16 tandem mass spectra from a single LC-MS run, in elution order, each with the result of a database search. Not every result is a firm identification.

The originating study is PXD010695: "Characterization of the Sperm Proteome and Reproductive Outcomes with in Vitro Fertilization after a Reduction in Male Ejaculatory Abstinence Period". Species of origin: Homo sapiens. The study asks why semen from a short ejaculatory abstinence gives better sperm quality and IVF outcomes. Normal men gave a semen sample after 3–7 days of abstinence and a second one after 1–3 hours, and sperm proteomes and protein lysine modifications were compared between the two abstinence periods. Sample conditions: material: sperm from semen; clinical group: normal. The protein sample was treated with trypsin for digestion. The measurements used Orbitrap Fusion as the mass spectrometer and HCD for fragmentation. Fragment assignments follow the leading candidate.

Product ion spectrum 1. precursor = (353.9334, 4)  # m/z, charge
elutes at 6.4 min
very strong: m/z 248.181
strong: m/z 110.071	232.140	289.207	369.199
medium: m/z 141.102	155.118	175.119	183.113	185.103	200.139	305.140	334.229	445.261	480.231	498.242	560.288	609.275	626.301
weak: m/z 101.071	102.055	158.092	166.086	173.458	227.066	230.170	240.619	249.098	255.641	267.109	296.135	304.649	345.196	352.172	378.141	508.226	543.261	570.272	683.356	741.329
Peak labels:
imm Q	101.071
imm E	102.055
imm H	110.071
y1-NH3	158.092
y1	175.119
y3 2+	185.103
intact tag	230.170
y2	232.140
y4-H2O 2+	240.619
int EH-H2O	249.098
int EH	267.109
y5-H2O 2+	304.649
y5-NH3 2+	305.140
y3-NH3	352.172
y3	369.199
y4-H2O	480.231
y4	498.242
y5-NH3	609.275
y5	626.301
y6	741.329
Possible sequences:
1. [+229.1629]-NLSQDQEHGR (99%)
Molecular formula: C54[13C]4H94N19[15N]O21; Intensity explained: 53%; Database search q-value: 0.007; Source protein: Semenogelin-2 (SEMG2, Q02383); Protein positions: 272-281

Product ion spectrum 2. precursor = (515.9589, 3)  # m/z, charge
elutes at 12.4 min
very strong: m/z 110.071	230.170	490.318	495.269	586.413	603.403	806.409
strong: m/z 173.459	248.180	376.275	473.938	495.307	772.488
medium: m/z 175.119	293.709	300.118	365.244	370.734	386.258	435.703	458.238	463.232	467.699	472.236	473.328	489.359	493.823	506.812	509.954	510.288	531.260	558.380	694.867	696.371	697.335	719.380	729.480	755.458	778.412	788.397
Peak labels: nothing assigned
Possible sequences: no reliable match

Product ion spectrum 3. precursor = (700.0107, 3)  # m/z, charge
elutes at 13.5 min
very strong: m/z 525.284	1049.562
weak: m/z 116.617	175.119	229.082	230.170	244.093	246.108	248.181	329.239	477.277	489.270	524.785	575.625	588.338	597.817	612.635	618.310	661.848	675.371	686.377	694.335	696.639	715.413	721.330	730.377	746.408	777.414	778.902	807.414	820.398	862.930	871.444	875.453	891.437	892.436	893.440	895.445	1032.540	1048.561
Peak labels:
b2	229.082
intact tag	230.170
y8 2+	597.817
y9 2+	661.848
p-NH3 3+	694.335
y10 2+	730.377
y5	777.414
y11 2+	778.902
y12 2+	807.414
y13-NH3 2+	862.930
y13 2+	871.444
Possible sequences:
1. [+42.0106]-ADQQGPHQNRFPSC[+57.0215]GK[+229.1629] (90%)
Molecular formula: C85[13C]4H137N28[15N]O28S; Intensity explained: 13%; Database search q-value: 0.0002; Source protein: Isoform 10 of Outer dense fiber protein 2 (ODF2, Q5BJF6-10); Protein positions: 2-17

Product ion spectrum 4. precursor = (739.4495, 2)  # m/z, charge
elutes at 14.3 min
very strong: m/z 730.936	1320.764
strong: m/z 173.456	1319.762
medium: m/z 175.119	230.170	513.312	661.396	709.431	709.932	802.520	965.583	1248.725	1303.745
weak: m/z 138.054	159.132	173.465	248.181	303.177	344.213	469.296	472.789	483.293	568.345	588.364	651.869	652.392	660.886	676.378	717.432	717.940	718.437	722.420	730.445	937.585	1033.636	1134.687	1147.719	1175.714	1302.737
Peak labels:
y1	175.119
intact tag	230.170
y2	303.177
b1	344.213
b4 2+	483.293
y4	513.312
b6 2+	588.364
b7 2+	652.392
y5	676.378
p-H2O 2+	730.445
p-NH3 2+	730.936
b3	802.520
a4	937.585
b4	965.583
y6	1033.636
y7	1134.687
a6	1147.719
b6	1175.714
Possible sequences:
1. [+229.1629]-NTK[+229.1629]YPIQR (99%)
Molecular formula: C61[13C]8H114N16[15N]2O17; Intensity explained: 40%; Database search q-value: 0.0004; Source protein: Cytoplasmic dynein 1 heavy chain 1 (DYNC1H1, Q14204); Protein positions: 369-376

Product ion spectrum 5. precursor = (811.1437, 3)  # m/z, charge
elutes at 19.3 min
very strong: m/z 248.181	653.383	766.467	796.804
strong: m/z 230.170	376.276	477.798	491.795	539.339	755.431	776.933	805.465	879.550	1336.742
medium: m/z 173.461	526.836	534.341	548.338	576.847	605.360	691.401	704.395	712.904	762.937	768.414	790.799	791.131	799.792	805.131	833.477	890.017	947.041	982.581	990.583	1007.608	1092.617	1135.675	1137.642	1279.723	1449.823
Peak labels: nothing assigned
Possible sequences: unassigned

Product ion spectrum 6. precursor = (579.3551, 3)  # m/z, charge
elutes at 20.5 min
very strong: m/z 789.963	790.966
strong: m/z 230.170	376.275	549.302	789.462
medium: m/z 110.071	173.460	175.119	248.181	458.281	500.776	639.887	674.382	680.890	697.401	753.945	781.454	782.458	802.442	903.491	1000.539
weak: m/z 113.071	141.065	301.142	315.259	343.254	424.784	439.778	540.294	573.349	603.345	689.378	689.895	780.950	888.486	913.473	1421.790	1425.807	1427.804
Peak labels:
intact tag	230.170
a1	315.259
b1	343.254
y1	376.275
y3 2+	424.784
b2	458.281
p-H2O 3+	573.349
y7 2+	639.887
b8 2+	680.890
y8 2+	697.401
b6	888.486
Possible sequences:
1. [+229.1629]-LDSTLEK[+229.1629]DK[+229.1629] (95%)
Molecular formula: C68[13C]12H137N14[15N]3O24; Intensity explained: 26%; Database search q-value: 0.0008; Source protein: Mitochondrial inner membrane m-AAA protease component AFG3L2 (AFG3L2, Q9Y4W6); Protein positions: 496-504

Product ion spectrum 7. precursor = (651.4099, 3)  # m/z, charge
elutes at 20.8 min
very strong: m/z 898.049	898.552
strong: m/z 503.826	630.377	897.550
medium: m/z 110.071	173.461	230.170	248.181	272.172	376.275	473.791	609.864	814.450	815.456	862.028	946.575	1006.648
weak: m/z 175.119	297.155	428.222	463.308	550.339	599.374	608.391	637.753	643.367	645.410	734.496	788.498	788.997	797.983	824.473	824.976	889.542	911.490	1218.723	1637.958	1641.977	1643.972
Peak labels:
intact tag	230.170
y1	376.275
y2	463.308
b4 2+	473.791
y4 2+	503.826
y6 2+	609.864
p-H2O 3+	645.410
b2	734.496
y7 2+	788.498
y7 2+ iso1	788.997
b4	946.575
y4	1006.648
y6	1218.723
Possible sequences:
1. [+229.1629]-FK[+229.1629]PDK[+229.1629]WSK[+229.1629] (99%)
Molecular formula: C82[13C]16H154N16[15N]4O20; Intensity explained: 27%; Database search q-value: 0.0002; Source protein: Dynein axonemal heavy chain 17 (DNAH17, Q9UFH2); Protein positions: 22-29

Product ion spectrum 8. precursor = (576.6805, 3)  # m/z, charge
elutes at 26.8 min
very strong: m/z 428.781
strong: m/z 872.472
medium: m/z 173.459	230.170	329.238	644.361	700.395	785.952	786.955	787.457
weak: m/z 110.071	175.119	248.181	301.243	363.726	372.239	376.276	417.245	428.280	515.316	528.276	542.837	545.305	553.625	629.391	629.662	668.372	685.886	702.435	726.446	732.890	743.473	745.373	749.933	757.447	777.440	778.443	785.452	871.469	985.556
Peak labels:
intact tag	230.170
a1	301.243
b1	329.238
y4-NH3 2+	363.726
y4 2+	372.239
y1	376.276
y5 2+	428.781
b2	515.316
y7 2+	542.837
y3-NH3	629.391
b3	644.361
b9-NH3 2+	668.372
y9 2+	700.395
y4-NH3	726.446
y4	743.473
b4	757.447
b5	872.472
b6	985.556
Possible sequences:
1. [+229.1629]-VWELDLPNRK[+229.1629] (99%)
Molecular formula: C74[13C]8H132N18[15N]2O20; Intensity explained: 65%; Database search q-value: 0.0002; Source protein: Cilia- and flagella-associated protein 52 (CFAP52, Q8N1V2); Protein positions: 184-193

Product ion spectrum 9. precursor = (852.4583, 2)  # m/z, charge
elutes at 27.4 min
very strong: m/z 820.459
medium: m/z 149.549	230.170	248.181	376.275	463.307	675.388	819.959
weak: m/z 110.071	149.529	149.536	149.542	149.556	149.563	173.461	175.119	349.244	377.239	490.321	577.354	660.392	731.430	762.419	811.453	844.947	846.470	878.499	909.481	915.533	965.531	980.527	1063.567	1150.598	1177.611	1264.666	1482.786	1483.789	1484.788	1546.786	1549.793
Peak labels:
intact tag	230.170
a1	349.244
y1	376.275
b1	377.239
y2	463.307
b2	490.321
b3	577.354
b4-CH4SO	660.392
y4	675.388
b5-CH4SO	731.430
y5	762.419
p-CH4SO 2+	820.459
b6-CH4SO	878.499
y6	909.481
b7-CH4SO	965.531
y7	980.527
y8-CH4SO	1063.567
y9-CH4SO	1150.598
b9-CH4SO	1177.611
Possible sequences:
1. [+229.1629]-FISM[+15.9949]AFSPDSK[+229.1629] (99%)
Molecular formula: C72[13C]8H124N14[15N]2O22S; Intensity explained: 65%; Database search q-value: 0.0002; Source protein: Cilia- and flagella-associated protein 57 (CFAP57, Q96MR6); Protein positions: 110-120

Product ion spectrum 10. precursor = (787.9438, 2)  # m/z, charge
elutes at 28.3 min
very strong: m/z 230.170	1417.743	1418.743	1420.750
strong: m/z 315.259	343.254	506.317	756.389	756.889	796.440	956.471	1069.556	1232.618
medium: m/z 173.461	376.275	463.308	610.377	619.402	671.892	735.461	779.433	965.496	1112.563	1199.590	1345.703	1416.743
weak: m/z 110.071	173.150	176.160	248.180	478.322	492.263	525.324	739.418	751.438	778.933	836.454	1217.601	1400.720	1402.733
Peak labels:
intact tag	230.170
a1	315.259
b1	343.254
y1	376.275
y2	463.308
a2	478.322
b2	506.317
y3	610.377
b3	619.402
y4	739.418
a4	751.438
p-H2O 2+	778.933
b4	779.433
y5	796.440
b5	836.454
y6	956.471
b6	965.496
y7	1069.556
b7	1112.563
b8	1199.590
y8	1232.618
Possible sequences:
1. [+229.1629]-LYLC[+57.0215]GEFSK[+229.1629] (90%)
Molecular formula: C67[13C]8H117N13[15N]2O19S; Intensity explained: 57%; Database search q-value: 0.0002; Source protein: Outer dynein arm-docking complex subunit 4 (ODAD4, Q96NG3); Protein positions: 23-31

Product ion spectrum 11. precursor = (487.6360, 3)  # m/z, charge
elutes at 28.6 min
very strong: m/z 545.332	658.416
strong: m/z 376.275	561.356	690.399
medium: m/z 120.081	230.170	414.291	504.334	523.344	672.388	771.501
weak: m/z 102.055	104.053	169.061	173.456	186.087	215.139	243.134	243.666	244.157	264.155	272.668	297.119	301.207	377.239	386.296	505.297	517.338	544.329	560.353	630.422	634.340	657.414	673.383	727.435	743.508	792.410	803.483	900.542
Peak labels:
imm E	102.055
imm M	104.053
int GQ	186.087
int LE-CO	215.139
intact tag	230.170
int LE	243.134
y2-NH3 2+	244.157
y3-NH3 2+	272.668
b1	301.207
y1	376.275
a2	386.296
b2	414.291
y2	504.334
a3	517.338
y3-NH3	544.329
b3	545.332
y3	561.356
a4	630.422
b4	658.416
y4-H2O	672.388
y4	690.399
a5	743.508
b5	771.501
y5	803.483
b6	900.542
Possible sequences:
1. [+229.1629]-AIMLLEGQK[+229.1629] (99%)
Molecular formula: C60[13C]8H119N13[15N]2O17S; Intensity explained: 86%; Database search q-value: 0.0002; Source protein: Epimerase family protein SDR39U1 (SDR39U1, Q9NRG7); Protein positions: 258-266

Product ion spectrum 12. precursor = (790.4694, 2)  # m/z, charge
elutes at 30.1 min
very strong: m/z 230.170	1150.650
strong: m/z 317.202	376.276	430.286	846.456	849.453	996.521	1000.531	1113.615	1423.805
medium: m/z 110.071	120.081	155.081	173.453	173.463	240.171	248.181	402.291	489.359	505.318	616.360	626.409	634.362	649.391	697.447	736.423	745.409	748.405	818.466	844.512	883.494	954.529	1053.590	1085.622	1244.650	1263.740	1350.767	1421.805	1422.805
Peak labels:
imm F	120.081
intact tag	230.170
b1	317.202
y1	376.276
a2	402.291
b2	430.286
y2	489.359
b4	626.409
y3	649.391
b5	697.447
y4	736.423
b6	844.512
y5	883.494
y6	954.529
y7	1053.590
y8	1150.650
y9	1263.740
Possible sequences:
1. [+229.1629]-SLPVAFSC[+57.0215]LK[+229.1629] (99%)
Molecular formula: C67[13C]8H124N14[15N]2O18S; Intensity explained: 51%; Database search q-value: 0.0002; Source protein: Uncharacterized protein C11orf42 (C11orf42, Q8N5U0); Protein positions: 190-199

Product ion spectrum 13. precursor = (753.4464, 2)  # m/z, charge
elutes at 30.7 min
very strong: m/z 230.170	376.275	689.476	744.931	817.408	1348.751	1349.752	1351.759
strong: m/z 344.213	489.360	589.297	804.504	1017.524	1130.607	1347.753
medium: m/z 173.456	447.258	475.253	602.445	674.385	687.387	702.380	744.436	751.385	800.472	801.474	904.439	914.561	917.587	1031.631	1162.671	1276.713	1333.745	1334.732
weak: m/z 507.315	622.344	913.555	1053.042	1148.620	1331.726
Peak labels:
intact tag	230.170
b1	344.213
y1	376.275
a2	447.258
b2	475.253
y2	489.360
y7-H2O 2+	507.315
b3	589.297
y3	602.445
a4	674.385
y4	689.476
b4	702.380
p-H2O 2+	744.436
p-NH3 2+	744.931
y5	804.504
b5	817.408
b6	904.439
y6	917.587
b7	1017.524
y7	1031.631
b8	1130.607
y8	1162.671
Possible sequences:
1. [+229.1629]-NMNLDSLLK[+229.1629] (99%)
Molecular formula: C60[13C]8H118N14[15N]2O19S; Intensity explained: 66%; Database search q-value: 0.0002

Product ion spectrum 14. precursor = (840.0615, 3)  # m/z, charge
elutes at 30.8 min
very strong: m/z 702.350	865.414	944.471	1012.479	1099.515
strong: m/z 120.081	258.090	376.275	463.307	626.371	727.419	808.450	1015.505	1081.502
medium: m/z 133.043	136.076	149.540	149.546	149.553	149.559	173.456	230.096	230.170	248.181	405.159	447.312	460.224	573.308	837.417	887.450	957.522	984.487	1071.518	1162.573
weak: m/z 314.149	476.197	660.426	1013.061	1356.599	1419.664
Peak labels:
imm F	120.081
imm C(cam)	133.043
imm Y	136.076
int PC[+57.0215]-CO	230.096
intact tag	230.170
int PC[+57.0215]	258.090
y1	376.275
int PC[+57.0215]F	405.159
b2	460.224
y2	463.307
int PC[+57.0215]FA	476.197
b3	573.308
y3	626.371
b4	702.350
y4	727.419
a5	837.417
b5	865.414
y5	887.450
y6	944.471
a6	984.487
b6	1012.479
y7	1015.505
a7	1071.518
b7-H2O	1081.502
b7	1099.515
y8	1162.573
b9	1356.599
y10	1419.664
Possible sequences:
1. [+229.1629]-DDIEYFSPC[+57.0215]FAGC[+57.0215]TYSK[+229.1629] (99%)
Molecular formula: C107[13C]8H166N22[15N]2O35S2; Intensity explained: 83%; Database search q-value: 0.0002; Source protein: Solute carrier organic anion transporter family member 6A1 (SLCO6A1, Q86UG4); Protein positions: 520-536

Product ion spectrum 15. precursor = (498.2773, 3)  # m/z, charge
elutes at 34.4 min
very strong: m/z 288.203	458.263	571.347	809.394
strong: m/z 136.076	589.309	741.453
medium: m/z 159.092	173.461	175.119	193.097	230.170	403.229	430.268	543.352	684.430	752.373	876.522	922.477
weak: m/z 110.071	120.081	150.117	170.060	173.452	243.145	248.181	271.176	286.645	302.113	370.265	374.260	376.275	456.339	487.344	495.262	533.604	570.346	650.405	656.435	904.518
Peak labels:
imm Y	136.076
imm W	159.092
y1	175.119
intact tag	230.170
y2-NH3	271.176
y4-NH3 2+	286.645
y2	288.203
int WD	302.113
y3	403.229
a2	430.268
b2	458.263
a3	543.352
b3	571.347
y4	589.309
a4	656.435
b4	684.430
b5	741.453
y5	752.373
y6	809.394
a6	876.522
b6	904.518
y7	922.477
Possible sequences:
1. [+229.1629]-PMILGYWDIR (99%)
Molecular formula: C68[13C]4H110N15[15N]O16S; Intensity explained: 87%; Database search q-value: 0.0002; Source protein: Glutathione S-transferase Mu 1 (GSTM1, P09488); Protein positions: 2-11

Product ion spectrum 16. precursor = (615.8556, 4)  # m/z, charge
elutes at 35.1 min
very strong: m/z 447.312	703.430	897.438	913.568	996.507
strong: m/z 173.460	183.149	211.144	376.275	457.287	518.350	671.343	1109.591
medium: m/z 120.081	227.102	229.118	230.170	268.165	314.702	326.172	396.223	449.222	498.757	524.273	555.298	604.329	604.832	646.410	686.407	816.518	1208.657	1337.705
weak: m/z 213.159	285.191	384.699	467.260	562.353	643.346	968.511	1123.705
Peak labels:
imm F	120.081
int PI-CO	183.149
int PI	211.144
int VI	213.159
int PE	227.102
int EV	229.118
intact tag	230.170
int PIG	268.165
int PEV	326.172
y1	376.275
int PIGQ	396.223
y2	447.312
y7 2+	457.287
int PIGQA	467.260
y3	518.350
b2	524.273
y9 2+	562.353
a3	643.346
y4	646.410
b3	671.343
y5-NH3	686.407
y5	703.430
y6	816.518
b5	897.438
y7	913.568
a6	968.511
b6	996.507
b7	1109.591
y9	1123.705
b8	1208.657
b9	1337.705
Possible sequences:
1. [+229.1629]-FM[+15.9949]FPEVIVEPIPIGQAAK[+229.1629] (99%)
Molecular formula: C111[13C]8H188N22[15N]2O29S; Intensity explained: 88%; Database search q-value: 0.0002; Source protein: Nucleoside diphosphate kinase homolog 5 (NME5, P56597); Protein positions: 141-158